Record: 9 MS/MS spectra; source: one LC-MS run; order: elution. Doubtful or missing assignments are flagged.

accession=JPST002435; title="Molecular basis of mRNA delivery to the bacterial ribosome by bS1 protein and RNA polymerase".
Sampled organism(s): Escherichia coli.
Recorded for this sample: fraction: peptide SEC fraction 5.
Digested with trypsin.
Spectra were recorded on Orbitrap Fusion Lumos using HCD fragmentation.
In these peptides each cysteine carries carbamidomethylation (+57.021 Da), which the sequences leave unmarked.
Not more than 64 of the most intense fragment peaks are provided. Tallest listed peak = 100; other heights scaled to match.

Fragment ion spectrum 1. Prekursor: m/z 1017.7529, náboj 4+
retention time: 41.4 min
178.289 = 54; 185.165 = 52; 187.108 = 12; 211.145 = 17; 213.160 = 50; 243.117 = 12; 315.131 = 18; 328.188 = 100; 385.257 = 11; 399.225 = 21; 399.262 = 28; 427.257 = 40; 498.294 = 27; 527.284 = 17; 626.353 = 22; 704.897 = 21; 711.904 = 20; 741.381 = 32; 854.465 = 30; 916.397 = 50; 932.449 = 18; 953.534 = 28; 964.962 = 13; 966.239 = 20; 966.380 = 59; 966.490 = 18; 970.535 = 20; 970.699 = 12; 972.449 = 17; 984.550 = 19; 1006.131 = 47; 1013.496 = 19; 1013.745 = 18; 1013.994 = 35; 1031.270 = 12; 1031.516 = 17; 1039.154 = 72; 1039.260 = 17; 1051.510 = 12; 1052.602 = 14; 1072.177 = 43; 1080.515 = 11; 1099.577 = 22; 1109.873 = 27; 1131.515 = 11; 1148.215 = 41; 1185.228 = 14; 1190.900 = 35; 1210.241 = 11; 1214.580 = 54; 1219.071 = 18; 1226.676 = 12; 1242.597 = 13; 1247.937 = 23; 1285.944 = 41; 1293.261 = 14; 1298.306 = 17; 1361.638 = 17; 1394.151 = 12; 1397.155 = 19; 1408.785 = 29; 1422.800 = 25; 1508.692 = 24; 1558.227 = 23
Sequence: unassigned

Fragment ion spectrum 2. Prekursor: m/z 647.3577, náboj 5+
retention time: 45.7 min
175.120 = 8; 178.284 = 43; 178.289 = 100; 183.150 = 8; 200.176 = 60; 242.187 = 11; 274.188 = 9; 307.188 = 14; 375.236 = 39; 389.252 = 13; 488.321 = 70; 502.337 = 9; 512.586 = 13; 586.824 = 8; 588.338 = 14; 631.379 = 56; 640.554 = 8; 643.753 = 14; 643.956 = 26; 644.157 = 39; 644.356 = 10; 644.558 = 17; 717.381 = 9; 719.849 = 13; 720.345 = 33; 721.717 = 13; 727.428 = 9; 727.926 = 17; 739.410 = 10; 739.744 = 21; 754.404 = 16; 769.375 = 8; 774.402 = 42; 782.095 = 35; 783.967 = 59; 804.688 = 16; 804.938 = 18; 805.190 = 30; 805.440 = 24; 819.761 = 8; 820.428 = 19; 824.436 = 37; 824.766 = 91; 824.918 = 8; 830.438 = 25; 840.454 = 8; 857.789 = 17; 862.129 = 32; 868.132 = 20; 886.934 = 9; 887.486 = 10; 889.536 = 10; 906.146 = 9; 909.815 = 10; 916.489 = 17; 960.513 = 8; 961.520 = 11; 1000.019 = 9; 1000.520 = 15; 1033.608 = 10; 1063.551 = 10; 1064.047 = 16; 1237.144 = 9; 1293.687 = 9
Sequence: QPEVKEEKPEFDPILLR[Methyl]PVDDLE[Methyl]LTVR, 15%; else QPEVKEEKPEFDPILLRPVD[Methyl]DLE[Methyl]LTVR, 10%; else QPEVKEEKPEFDPILLRPVDD[Methyl]LE[Methyl]LTVR, 10%; else other, 65%
Same sequence; the site is what is uncertain.
Fragment assignments (first sequence): 175.120 -> y1 | 274.188 -> y2 | 375.236 -> y3 | 488.321 -> y4 | 631.379 -> y5 | 727.428 -> y12 2+ | 783.967 -> y13 2+ | 830.438 -> b21 3+ | 868.132 -> b22 3+ | 307.188 -> y5-H2O 2+ | 719.849 -> b12-H2O 2+ | 720.345 -> b12-NH3 2+ | 824.918 -> b14-H2O 2+ | 643.753 -> precursor-H2O 5+ | 643.956 -> precursor-NH3 5+ | 644.157 -> precursor-NH3 5+ 13C | 644.356 -> precursor-NH3 5+ 13C2 | 644.558 -> precursor-NH3 5+ 13C3

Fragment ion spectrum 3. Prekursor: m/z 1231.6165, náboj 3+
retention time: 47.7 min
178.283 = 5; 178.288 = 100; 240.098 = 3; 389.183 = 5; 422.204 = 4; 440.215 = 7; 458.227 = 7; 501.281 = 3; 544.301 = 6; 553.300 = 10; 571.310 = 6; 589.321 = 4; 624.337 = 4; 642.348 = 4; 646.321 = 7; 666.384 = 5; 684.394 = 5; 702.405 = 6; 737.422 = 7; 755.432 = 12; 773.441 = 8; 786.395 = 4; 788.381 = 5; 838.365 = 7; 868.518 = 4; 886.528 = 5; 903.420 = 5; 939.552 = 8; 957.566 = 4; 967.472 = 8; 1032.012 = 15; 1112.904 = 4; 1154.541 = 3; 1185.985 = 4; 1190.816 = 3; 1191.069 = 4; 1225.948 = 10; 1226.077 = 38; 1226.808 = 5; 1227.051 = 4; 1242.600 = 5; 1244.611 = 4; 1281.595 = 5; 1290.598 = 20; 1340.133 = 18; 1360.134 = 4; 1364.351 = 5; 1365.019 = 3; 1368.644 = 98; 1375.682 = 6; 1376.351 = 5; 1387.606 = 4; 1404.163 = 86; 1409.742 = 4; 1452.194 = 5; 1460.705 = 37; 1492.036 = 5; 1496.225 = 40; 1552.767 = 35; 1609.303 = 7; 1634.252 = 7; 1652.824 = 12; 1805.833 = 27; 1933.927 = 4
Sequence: TSSLSILAIAGVEPYQEKPGEEYMNEAQLAHFR[Methyl], 15%; else TSSLSILAIAGVEPYQEKPGEEYMNE[Methyl]AQLAHFR, 10%; else TSSLSILAIAGVEPYQEKPGEE[Methyl]YMNEAQLAHFR, 10%; else TSSLSILAIAGVEPYQEKPGE[Methyl]EYMNEAQLAHFR, 5%; else other, 60%
Same sequence; the site is what is uncertain.
Fragment assignments (first sequence): 544.301 -> y4 | 1805.833 -> y15 | 903.420 -> y15 2+ | 1933.927 -> y16 | 967.472 -> y16 2+ | 1226.077 -> y20 2+ | 1290.598 -> y21 2+ | 1340.133 -> y22 2+ | 1368.644 -> y23 2+ | 1404.163 -> y24 2+ | 1460.705 -> y25 2+ | 1496.225 -> y26 2+ | 1552.767 -> y27 2+ | 1609.303 -> y28 2+ | 1652.824 -> y29 2+ | 589.321 -> b6 | 702.405 -> b7 | 773.441 -> b8 | 886.528 -> b9 | 957.566 -> b10 | 1281.595 -> y21-H2O 2+ | 1360.134 -> y23-NH3 2+ | 1452.194 -> y25-NH3 2+ | 458.227 -> b5-H2O | 571.310 -> b6-H2O | 684.394 -> b7-H2O | 755.432 -> b8-H2O | 868.518 -> b9-H2O | 939.552 -> b10-H2O | 1225.948 -> precursor-NH3 3+ | 389.183 -> internal PYQ | 646.321 -> internal PYQEK

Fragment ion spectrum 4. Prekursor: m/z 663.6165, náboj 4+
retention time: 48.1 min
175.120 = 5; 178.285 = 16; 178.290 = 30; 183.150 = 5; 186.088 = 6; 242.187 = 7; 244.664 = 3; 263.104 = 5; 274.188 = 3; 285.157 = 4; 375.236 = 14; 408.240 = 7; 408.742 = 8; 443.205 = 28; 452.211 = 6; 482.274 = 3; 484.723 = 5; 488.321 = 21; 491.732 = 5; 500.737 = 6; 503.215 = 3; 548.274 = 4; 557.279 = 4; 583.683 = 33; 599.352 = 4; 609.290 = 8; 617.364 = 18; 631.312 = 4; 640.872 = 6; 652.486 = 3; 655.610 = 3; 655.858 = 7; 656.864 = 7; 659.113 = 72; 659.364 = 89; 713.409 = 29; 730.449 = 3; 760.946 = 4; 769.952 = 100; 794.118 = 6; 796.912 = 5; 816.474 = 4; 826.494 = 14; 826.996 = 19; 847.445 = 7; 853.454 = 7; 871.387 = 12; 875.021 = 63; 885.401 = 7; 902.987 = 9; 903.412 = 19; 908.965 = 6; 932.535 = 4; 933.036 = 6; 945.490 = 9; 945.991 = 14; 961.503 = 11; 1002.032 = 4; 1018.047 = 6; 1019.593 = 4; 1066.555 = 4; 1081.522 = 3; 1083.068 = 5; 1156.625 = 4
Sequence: E[Methyl]EKPE[Methyl]FDPILLRPVDDLELTVR, 15%; else EE[Methyl]KPE[Methyl]FDPILLRPVDDLELTVR, 15%; else E[Methyl]E[Methyl]KPEFDPILLRPVDDLELTVR, 15%; else E[Methyl]EKPEFD[Methyl]PILLRPVDDLELTVR, 10%; else other, 45%
Same sequence; the site is what is uncertain.
Fragment assignments (first sequence): 175.120 -> y1 | 274.188 -> y2 | 375.236 -> y3 | 488.321 -> y4 | 244.664 -> y4 2+ | 617.364 -> y5 | 730.449 -> y6 | 1156.625 -> y10 | 656.864 -> y11 2+ | 713.409 -> y12 2+ | 769.952 -> y13 2+ | 826.494 -> y14 2+ | 875.021 -> y15 2+ | 583.683 -> y15 3+ | 932.535 -> y16 2+ | 903.412 -> b7 | 452.211 -> b7 2+ | 500.737 -> b8 2+ | 557.279 -> b9 2+ | 961.503 -> b16 2+ | 1018.047 -> b17 2+ | 599.352 -> y5-H2O | 760.946 -> y13-H2O 2+ | 885.401 -> b7-H2O | 443.205 -> b7-H2O 2+ | 491.732 -> b8-H2O 2+ | 548.274 -> b9-H2O 2+ | 659.113 -> precursor-H2O 4+ | 659.364 -> precursor-NH3 4+ | 263.104 -> internal FD | 503.215 -> internal PE[Methyl]FD | 826.996 -> y14 2+ 13C | 933.036 -> y16 2+ 13C

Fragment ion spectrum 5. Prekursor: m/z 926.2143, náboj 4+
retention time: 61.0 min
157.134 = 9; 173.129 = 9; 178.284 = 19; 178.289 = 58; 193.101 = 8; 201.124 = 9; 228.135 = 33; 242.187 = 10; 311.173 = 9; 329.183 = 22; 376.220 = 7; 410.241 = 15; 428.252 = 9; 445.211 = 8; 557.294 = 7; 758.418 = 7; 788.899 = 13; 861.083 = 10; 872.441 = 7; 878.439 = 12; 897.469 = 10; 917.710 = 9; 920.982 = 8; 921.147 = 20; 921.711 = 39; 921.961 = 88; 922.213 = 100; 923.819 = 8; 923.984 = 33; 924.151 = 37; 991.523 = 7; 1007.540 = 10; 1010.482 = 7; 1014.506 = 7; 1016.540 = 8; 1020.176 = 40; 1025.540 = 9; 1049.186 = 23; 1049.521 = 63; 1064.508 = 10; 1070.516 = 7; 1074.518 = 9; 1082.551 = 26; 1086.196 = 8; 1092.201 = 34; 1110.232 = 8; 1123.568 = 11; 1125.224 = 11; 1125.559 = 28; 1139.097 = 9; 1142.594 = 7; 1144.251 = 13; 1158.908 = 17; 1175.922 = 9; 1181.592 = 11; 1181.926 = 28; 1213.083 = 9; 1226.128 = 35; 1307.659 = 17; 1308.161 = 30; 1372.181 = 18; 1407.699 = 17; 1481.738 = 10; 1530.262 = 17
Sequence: INTVESPFAEYSSLDELFQE[Methyl]TYKHEQLITQK, 10%; else INTVESPFAEYSSLDELFQETYKHE[Methyl]QLITQK, 10%; else INTVESPFAEYSSLDE[Methyl]LFQETYKHEQLITQK, 10%; else other, 70%
Same sequence; the site is what is uncertain.
Fragment assignments (first sequence): 376.220 -> y3 | 1082.551 -> y17 2+ | 1139.097 -> y18 2+ | 1226.128 -> y20 2+ | 1307.659 -> y21 2+ | 1372.181 -> y22 2+ | 1407.699 -> y23 2+ | 1020.176 -> y25 3+ | 1049.186 -> y26 3+ | 1092.201 -> y27 3+ | 1125.224 -> y28 3+ | 1158.908 -> y29 3+ | 228.135 -> b2 | 329.183 -> b3 | 428.252 -> b4 | 557.294 -> b5 | 311.173 -> b3-H2O | 410.241 -> b4-H2O | 1070.516 -> b10-H2O | 921.711 -> precursor-H2O 4+ | 921.961 -> precursor-NH3 4+ | 173.129 -> internal TV-CO | 201.124 -> internal TV | 445.211 -> internal PFAE | 922.213 -> precursor-NH3 4+ 13C | 1049.521 -> y26 3+ 13C | 1125.559 -> y28 3+ 13C | 1308.161 -> y21 2+ 13C

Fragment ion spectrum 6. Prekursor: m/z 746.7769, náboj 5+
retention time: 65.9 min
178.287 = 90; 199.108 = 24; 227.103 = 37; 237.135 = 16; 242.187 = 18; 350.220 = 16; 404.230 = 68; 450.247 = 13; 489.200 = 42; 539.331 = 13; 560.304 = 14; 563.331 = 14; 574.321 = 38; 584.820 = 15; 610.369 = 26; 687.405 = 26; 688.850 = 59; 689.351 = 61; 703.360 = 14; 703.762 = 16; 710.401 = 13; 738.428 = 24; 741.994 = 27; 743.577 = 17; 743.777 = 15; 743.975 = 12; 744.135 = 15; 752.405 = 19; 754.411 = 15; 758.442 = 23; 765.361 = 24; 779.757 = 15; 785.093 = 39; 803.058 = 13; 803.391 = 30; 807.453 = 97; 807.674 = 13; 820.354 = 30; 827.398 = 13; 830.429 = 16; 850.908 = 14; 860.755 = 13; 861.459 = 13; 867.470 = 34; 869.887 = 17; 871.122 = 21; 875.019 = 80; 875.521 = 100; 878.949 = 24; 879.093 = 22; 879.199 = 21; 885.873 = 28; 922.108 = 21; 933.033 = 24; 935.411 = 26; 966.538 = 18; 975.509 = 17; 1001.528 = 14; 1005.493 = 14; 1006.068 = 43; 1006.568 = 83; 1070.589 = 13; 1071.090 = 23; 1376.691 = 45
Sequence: SMGHEVVGHWFNEEVKENLALLDEVEQAAHALK, 90%
Formula: C165H253N45O52S; Share of listed intensity explained: 17%; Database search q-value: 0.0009; Source protein: UPF0231 protein YacL (yacL, P0A8E6); Cleavage: one end was not made by the enzyme
Fragment assignments: 539.331 -> y5 | 610.369 -> y6 | 738.428 -> y7 | 867.470 -> y8 | 966.538 -> y9 | 754.411 -> y14 2+ | 820.354 -> b14 2+ | 869.887 -> b15 2+ | 765.361 -> b20 3+ | 803.058 -> b21 3+ | 879.093 -> b23 3+ | 922.108 -> b24 3+ | 242.187 -> y2-H2O | 803.391 -> b21 3+ 13C

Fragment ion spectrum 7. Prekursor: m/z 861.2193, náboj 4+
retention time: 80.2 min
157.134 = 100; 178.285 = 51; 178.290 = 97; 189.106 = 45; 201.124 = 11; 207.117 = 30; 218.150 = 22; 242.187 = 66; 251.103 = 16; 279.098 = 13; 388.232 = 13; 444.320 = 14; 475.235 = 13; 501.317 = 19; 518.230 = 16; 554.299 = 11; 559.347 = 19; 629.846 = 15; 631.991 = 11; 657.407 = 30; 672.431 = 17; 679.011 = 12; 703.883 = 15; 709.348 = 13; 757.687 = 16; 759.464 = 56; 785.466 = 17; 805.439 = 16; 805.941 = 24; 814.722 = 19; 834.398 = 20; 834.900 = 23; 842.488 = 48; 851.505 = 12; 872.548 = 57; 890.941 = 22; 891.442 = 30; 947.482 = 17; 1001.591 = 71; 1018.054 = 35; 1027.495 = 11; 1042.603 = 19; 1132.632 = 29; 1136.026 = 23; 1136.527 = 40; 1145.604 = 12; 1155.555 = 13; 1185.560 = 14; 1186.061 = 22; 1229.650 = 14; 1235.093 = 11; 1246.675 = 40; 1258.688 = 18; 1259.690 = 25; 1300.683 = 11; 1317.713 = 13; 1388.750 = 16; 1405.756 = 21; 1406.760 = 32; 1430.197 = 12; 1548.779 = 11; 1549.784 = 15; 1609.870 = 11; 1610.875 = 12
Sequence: LAHYLADFTLLFPQSLPAGDGGLSLGQGVIAAAR as its M+2 isotope, 90%
Formula: C158H247N41O45; Share of listed intensity explained: 32%; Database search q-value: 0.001; Source protein: Carbamoyltransferase HypF (hypF, P30131)
Fragment assignments: 388.232 -> y4 | 501.317 -> y5 | 657.407 -> y7 | 785.466 -> y8 | 842.488 -> y9 | 1042.603 -> y11 | 1609.870 -> y18 | 805.439 -> y18 2+ | 1018.054 -> y22 2+ | 1145.604 -> b10 | 1258.688 -> b11 | 629.846 -> b11 2+ | 1405.756 -> b12 | 1246.675 -> y26-NH3 2+ | 157.134 -> a2 | 805.941 -> y18 2+ 13C | 1259.690 -> b11 13C | 1406.760 -> b12 13C | 1610.875 -> y18 13C

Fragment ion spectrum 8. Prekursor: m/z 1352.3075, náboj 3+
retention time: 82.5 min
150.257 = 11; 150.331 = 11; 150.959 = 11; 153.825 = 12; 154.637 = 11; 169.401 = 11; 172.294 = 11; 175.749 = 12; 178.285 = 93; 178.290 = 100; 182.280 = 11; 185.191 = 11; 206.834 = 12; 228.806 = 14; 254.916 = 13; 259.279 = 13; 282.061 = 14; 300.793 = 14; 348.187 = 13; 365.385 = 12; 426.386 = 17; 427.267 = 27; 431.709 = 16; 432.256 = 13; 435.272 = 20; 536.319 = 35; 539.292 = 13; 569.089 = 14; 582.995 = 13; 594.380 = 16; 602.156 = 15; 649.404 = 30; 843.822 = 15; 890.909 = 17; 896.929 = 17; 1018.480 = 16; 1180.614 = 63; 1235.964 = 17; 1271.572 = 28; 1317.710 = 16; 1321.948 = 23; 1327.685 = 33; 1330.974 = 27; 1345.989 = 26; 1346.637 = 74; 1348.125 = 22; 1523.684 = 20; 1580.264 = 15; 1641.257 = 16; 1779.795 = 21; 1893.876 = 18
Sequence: KQVAPFLDFDCGENSAIAANNYDWFGNM[Oxidation]NVLTFLR as its M+1 isotope, 35%; else KQVAPFLDFDCGEN[Deamidated]SAIAANNYDWFGNM[Oxidation]NVLTFLR, 10%; else other, 55%
A deamidated peptide is hard to tell from a heavier isotope of the unmodified one.
Fragment assignments (first sequence): 435.272 -> y3 | 536.319 -> y4 | 649.404 -> y5 | 1180.614 -> y10 | 1327.685 -> y11 | 427.267 -> b4 | 1779.795 -> b16

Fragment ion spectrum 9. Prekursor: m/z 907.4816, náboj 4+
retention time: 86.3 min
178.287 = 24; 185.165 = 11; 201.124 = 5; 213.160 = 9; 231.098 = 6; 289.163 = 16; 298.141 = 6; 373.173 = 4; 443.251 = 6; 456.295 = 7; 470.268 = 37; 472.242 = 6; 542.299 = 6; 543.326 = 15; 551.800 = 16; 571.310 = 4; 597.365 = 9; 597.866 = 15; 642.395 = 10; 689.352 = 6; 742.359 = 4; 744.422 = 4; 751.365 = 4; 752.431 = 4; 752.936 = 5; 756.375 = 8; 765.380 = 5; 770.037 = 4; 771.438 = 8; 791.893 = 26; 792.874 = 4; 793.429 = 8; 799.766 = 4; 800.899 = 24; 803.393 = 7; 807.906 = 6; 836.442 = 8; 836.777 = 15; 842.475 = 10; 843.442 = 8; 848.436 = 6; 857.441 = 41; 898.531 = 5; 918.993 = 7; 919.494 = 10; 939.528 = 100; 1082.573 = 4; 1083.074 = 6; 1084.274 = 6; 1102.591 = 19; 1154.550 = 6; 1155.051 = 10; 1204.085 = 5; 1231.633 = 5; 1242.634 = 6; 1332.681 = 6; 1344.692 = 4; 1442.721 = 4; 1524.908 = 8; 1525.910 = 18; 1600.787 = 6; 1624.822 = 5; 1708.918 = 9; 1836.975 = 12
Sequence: IVTEIFE[Methyl]EVAEAHLIQPTFITEYPAEVSPLAR, 10%; else IVTEIFEE[Methyl]VAEAHLIQPTFITEYPAEVSPLAR, 10%; else IVTEIFEEVAE[Methyl]AHLIQPTFITEYPAEVSPLAR, 10%; else other, 70%
Same sequence; the site is what is uncertain.
Fragment assignments (first sequence): 456.295 -> y4 | 543.326 -> y5 | 642.395 -> y6 | 771.438 -> y7 | 842.475 -> y8 | 939.528 -> y9 | 470.268 -> y9 2+ | 1102.591 -> y10 | 551.800 -> y10 2+ | 1231.633 -> y11 | 1332.681 -> y12 | 213.160 -> b2 | 443.251 -> b4 | 1708.918 -> b15 | 1836.975 -> b16 | 918.993 -> b16 2+ | 1344.692 -> b23 2+ | 1082.573 -> b19-H2O 2+ | 1083.074 -> b19-NH3 2+ | 185.165 -> a2 | 201.124 -> internal VT | 231.098 -> internal TE | 298.141 -> internal PAE | 689.352 -> internal PTFITE | 919.494 -> b16 2+ 13C